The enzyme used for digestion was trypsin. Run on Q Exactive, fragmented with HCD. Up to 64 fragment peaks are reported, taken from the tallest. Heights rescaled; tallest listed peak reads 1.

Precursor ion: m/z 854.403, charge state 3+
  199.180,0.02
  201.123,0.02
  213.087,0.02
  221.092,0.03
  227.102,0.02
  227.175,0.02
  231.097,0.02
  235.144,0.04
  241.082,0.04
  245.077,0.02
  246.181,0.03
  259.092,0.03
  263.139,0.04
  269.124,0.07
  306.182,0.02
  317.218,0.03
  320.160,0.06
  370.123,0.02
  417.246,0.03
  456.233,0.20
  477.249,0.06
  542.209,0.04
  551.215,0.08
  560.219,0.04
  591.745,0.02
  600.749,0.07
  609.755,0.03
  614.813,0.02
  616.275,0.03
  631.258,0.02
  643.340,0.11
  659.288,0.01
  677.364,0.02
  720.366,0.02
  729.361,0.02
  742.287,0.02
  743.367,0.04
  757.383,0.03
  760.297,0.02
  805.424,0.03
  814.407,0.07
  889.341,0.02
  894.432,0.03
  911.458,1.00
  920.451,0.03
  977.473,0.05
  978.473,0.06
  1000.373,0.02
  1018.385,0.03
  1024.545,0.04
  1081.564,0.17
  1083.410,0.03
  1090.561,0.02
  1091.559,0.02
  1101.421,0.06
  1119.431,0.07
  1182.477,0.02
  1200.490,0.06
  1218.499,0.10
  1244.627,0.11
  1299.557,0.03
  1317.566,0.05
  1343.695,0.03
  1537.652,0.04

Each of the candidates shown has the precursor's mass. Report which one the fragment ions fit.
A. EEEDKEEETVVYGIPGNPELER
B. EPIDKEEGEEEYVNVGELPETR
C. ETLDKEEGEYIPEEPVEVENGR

EEEDKEEETVVYGIPGNPELER, option A. The b and y ion matches total 22 for A, 1 for B and 1 for C.

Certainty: 99%
Interpreted peaks: 911.46 y8, 456.23 y8++, 1081.56 y10, 1244.63 y11, 643.34 y5, 1218.50 b10, 551.22 b9-H2O++, 814.41 y7, 600.75 b10-H2O++, 1119.43 b9, 269.12 internal PGN, 1200.49 b10-H2O, 1101.42 b9-H2O, 320.16 internal VYG, 1317.57 b11, 560.22 b9++, 263.14 internal VY, 235.14 internal VY-CO, 1537.65 b13, 241.08 b2-H2O, 1024.55 y9, 609.76 b10++, 417.25 y3, 1018.39 b8, 1299.56 b11-H2O, 894.43 y8-NH3, 1343.70 y12, 259.09 b2, 221.09 internal YG, 757.38 y6, 760.30 b6, 742.29 b6-H2O, 231.10 a2, 201.12 internal TV, 631.26 b5, 1000.37 b8-H2O, 889.34 b7, 245.08 internal ED, 370.12 b3-H2O, 227.10 internal PE, 659.29 b11++